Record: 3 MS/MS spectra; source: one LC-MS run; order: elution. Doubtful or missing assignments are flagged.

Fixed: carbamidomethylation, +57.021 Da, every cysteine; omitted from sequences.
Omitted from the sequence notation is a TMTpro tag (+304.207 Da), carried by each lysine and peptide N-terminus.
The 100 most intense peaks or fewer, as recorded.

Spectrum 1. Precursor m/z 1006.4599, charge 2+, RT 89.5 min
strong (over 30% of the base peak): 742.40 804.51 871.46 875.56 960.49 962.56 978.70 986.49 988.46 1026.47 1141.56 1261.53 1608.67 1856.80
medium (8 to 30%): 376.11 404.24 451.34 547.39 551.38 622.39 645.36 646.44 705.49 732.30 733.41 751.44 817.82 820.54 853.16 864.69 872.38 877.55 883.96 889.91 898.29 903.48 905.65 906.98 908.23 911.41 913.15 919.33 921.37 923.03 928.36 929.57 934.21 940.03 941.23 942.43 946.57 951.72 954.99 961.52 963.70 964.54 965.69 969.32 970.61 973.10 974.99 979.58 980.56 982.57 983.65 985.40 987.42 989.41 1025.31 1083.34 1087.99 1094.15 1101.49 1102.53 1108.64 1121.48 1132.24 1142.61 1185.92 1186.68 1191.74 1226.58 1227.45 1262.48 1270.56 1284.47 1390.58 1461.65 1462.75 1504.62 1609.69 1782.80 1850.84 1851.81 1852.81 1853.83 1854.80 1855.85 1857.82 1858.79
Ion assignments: 742.40 y(5); 871.46 y(6) +E; 986.49 y(7) +D; 1101.49 y(8) +N(deam); 1261.53 y(9) +C; 1390.58 y(10) +E; 1461.65 y(11) +A; 1608.67 y(12) +F; 404.24 b(1) +V; 551.38 b(2) +F; 622.39 b(3) +A; 751.44 b(4) +E; 911.41 b(5) +C; 1026.47 b(6) +N(deam); 1141.56 b(7) +D; 1270.56 b(8) +E; 1504.62 b(10) +SF; 733.41 b(4)-H2O; 872.38 y(6)+i; 987.42 y(7)+i; 1102.53 y(8)+i; 1142.61 b(7)+i; 1262.48 y(9)+i; 1462.75 y(11)+i; 1609.69 y(12)+i
Candidate: VFAECN(deam)DESFWFR
Assignment confidence: secure
Alternative assignments: none found

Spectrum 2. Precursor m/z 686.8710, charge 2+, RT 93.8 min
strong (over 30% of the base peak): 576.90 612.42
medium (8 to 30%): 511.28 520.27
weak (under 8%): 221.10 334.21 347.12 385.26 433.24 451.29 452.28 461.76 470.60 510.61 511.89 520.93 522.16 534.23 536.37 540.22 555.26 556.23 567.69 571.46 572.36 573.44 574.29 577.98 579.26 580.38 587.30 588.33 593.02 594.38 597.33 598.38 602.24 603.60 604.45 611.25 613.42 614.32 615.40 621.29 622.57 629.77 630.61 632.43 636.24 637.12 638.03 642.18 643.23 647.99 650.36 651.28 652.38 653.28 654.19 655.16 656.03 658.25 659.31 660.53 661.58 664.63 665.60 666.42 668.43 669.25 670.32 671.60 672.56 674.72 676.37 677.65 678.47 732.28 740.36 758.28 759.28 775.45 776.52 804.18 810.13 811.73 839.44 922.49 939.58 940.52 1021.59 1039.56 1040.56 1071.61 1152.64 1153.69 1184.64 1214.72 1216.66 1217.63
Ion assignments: 1039.56 b(6); 1152.64 b(7) +L; 1040.56 b(6)+i; 1153.69 b(7)+i
Candidate: EELYTVLAM
Assignment confidence: probable
Alternative assignments: none found

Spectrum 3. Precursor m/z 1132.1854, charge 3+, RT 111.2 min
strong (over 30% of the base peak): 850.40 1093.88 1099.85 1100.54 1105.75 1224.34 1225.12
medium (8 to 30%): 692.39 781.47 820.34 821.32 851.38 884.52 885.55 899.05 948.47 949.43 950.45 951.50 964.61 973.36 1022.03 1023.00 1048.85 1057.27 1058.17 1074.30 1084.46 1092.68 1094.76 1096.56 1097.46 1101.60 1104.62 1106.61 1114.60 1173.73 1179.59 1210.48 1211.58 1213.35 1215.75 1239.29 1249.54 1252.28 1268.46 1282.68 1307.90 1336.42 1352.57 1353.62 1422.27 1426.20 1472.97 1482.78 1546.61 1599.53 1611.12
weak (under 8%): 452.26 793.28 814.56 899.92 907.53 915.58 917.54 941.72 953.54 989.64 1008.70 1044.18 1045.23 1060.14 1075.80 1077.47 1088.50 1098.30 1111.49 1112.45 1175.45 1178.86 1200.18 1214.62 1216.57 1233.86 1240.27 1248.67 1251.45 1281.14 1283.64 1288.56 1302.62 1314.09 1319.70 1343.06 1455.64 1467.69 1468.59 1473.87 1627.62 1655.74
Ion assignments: none
Candidate: none found

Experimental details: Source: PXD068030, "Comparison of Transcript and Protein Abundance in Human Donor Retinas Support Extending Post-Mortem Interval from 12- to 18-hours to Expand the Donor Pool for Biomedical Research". The sample derives from Homo sapiens. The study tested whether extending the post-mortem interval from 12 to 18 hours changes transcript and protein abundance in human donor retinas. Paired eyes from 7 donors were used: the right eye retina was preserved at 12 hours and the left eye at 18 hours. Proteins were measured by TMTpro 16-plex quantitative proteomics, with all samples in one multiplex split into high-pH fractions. Sample details: material: retina (macular punch inferior to fovea); mixed in multiplex: post-mortem interval 12 h and 18 h, 7 donors; fraction: high pH fraction 24% acetonitrile. Digestion was done with trypsin. Acquisition details: instrument Orbitrap Eclipse, fragmentation CID. Expect fragment mass errors of up to 0.5 m/z.